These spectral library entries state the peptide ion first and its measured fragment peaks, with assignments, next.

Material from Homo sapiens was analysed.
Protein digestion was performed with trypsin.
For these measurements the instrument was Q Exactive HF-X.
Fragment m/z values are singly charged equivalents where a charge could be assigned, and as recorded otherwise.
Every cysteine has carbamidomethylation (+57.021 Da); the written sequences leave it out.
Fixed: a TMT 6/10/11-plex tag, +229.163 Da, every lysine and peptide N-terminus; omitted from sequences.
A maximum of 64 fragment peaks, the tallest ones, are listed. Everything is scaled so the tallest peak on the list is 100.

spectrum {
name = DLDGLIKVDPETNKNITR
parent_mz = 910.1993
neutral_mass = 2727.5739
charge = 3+
n | m/z | Abundance | assignment
---: | ---: | ---: | ---:
1 | 158.136 | 2 | 
2 | 175.119 | 3 | y1
3 | 213.107 | 5 | 
4 | 230.170 | 8 | whole tag
5 | 276.166 | 1 | y2
6 | 345.197 | 5 | b1
7 | 458.281 | 1 | b2
8 | 503.293 | 1 | y4
9 | 572.359 | 1 | internal KVD
10 | 573.308 | 12 | b3
11 | 630.329 | 2 | b4
12 | 642.367 | 1 | y9-H2O 2+
13 | 642.859 | 1 | y9-NH3 2+
14 | 715.422 | 1 | a5
15 | 743.414 | 4 | b5
16 | 855.551 | 5 | 
17 | 856.497 | 3 | b6
18 | 1075.641 | 5 | y7
19 | 1083.661 | 2 | 
20 | 1127.626 | 2 | 
21 | 1143.609 | 2 | 
22 | 1145.625 | 2 | 
23 | 1147.616 | 3 | 
24 | 1185.760 | 2 | a7
25 | 1198.683 | 1 | 
26 | 1213.756 | 7 | b7
27 | 1257.711 | 3 | 
28 | 1270.720 | 6 | 
29 | 1273.732 | 3 | 
30 | 1284.711 | 3 | y9-NH3
31 | 1301.737 | 100 | y9
32 | 1312.824 | 4 | b8
33 | 1329.851 | 1 | 
34 | 1416.765 | 3 | y10
35 | 1427.851 | 79 | b9
36 | 1515.834 | 1 | y11
37 | 1873.092 | 2 | y12
38 | 2156.280 | 9 | y15
39 | 2383.386 | 3 | 
40 | 2498.412 | 2 | 
41 | 2552.439 | 4 | 
42 | 2570.448 | 15 | 
43 | 2573.458 | 9 | 
}
P(correct): 0.99

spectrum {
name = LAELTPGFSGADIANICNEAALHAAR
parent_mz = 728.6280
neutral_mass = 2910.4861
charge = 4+
n | m/z | Abundance | assignment
---: | ---: | ---: | ---:
1 | 110.071 | 18 | immonium H
2 | 120.081 | 40 | immonium F
3 | 133.043 | 7 | immonium C(cam)
4 | 136.076 | 7 | 
5 | 145.061 | 4 | internal SG
6 | 155.081 | 24 | internal PG
7 | 175.119 | 19 | y1
8 | 186.087 | 7 | internal AN
9 | 200.139 | 6 | 
10 | 201.123 | 8 | internal DI-CO
11 | 213.226 | 10 | 
12 | 213.235 | 4 | 
13 | 216.098 | 4 | internal SGA
14 | 229.118 | 4 | internal DI
15 | 230.170 | 36 | whole tag
16 | 244.093 | 7 | internal NE
17 | 246.156 | 4 | y2
18 | 248.181 | 4 | 
19 | 274.155 | 10 | 
20 | 275.081 | 4 | internal CN
21 | 299.170 | 5 | internal IAN
22 | 300.155 | 4 | internal ADI
23 | 302.150 | 6 | internal PGF
24 | 312.155 | 4 | 
25 | 315.259 | 5 | a1
26 | 317.193 | 15 | y3
27 | 331.125 | 11 | internal SGAD
28 | 343.254 | 16 | b1
29 | 371.171 | 6 | 
30 | 376.276 | 15 | 
31 | 389.182 | 4 | internal PGFS
32 | 414.291 | 17 | b2
33 | 454.252 | 22 | y4
34 | 489.361 | 4 | 
35 | 515.339 | 11 | a3
36 | 520.236 | 4 | 
37 | 543.334 | 78 | b3
38 | 567.336 | 14 | y5
39 | 628.423 | 10 | a4
40 | 632.267 | 15 | 
41 | 638.372 | 16 | y6
42 | 656.418 | 54 | b4
43 | 657.377 | 5 | 
44 | 709.411 | 18 | y7
45 | 713.437 | 15 | 
46 | 739.455 | 15 | b5-H2O
47 | 745.352 | 4 | 
48 | 757.466 | 69 | b5
49 | 838.453 | 11 | y8
50 | 911.539 | 12 | b7
51 | 930.432 | 6 | 
52 | 952.495 | 19 | y9
53 | 1095.499 | 7 | y10-NH3
54 | 1112.527 | 50 | y10
55 | 1225.610 | 8 | y11
56 | 1339.652 | 16 | y12
57 | 1410.689 | 15 | y13
58 | 1546.894 | 10 | 
59 | 2392.365 | 8 | 
60 | 2709.475 | 4 | 
61 | 2736.465 | 6 | 
62 | 2754.469 | 38 | 
63 | 2894.565 | 5 | 
64 | 2911.596 | 100 | 
}
P(correct): 0.99

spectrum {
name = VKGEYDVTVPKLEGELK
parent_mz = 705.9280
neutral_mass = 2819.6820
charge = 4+
n | m/z | Abundance | assignment
---: | ---: | ---: | ---:
1 | 115.087 | 4 | 
2 | 173.150 | 2 | 
3 | 216.098 | 3 | 
4 | 226.118 | 12 | 
5 | 230.170 | 15 | whole tag
6 | 286.174 | 2 | 
7 | 321.692 | 3 | 
8 | 323.135 | 2 | 
9 | 329.238 | 2 | b1
10 | 340.161 | 7 | 
11 | 376.275 | 9 | y1
12 | 423.198 | 7 | 
13 | 441.209 | 2 | 
14 | 447.313 | 17 | 
15 | 472.272 | 5 | 
16 | 489.360 | 3 | y2
17 | 562.340 | 8 | 
18 | 571.340 | 8 | 
19 | 642.377 | 15 | 
20 | 675.424 | 5 | y4
21 | 708.406 | 2 | 
22 | 709.408 | 25 | 
23 | 755.461 | 14 | 
24 | 804.467 | 4 | y5
25 | 808.477 | 6 | 
26 | 841.510 | 2 | 
27 | 844.565 | 2 | a4
28 | 868.503 | 2 | 
29 | 869.504 | 29 | 
30 | 872.560 | 6 | b4
31 | 909.524 | 3 | 
32 | 917.551 | 3 | y6
33 | 966.557 | 3 | y13-NH3 2+
34 | 1007.629 | 2 | a5
35 | 1022.564 | 4 | 
36 | 1035.625 | 2 | b5
37 | 1077.588 | 4 | 
38 | 1093.611 | 2 | 
39 | 1150.651 | 30 | b6
40 | 1213.734 | 5 | 
41 | 1216.741 | 9 | 
42 | 1249.720 | 7 | b7
43 | 1290.692 | 3 | 
44 | 1306.739 | 3 | 
45 | 1332.757 | 9 | b8-H2O
46 | 1350.768 | 15 | b8
47 | 1371.862 | 24 | y8
48 | 1431.830 | 4 | b9-H2O
49 | 1449.836 | 6 | b9
50 | 1470.932 | 3 | y9
51 | 1571.981 | 4 | y10
52 | 1671.046 | 5 | y11
53 | 1904.147 | 3 | b11
54 | 2017.233 | 2 | b12
55 | 2145.269 | 2 | 
56 | 2491.456 | 2 | 
57 | 2504.434 | 4 | 
58 | 2511.450 | 4 | 
59 | 2590.523 | 3 | 
60 | 2645.544 | 2 | 
61 | 2663.563 | 40 | 
62 | 2775.661 | 2 | 
63 | 2802.683 | 3 | 
64 | 2819.688 | 100 | 
}
P(correct): 0.99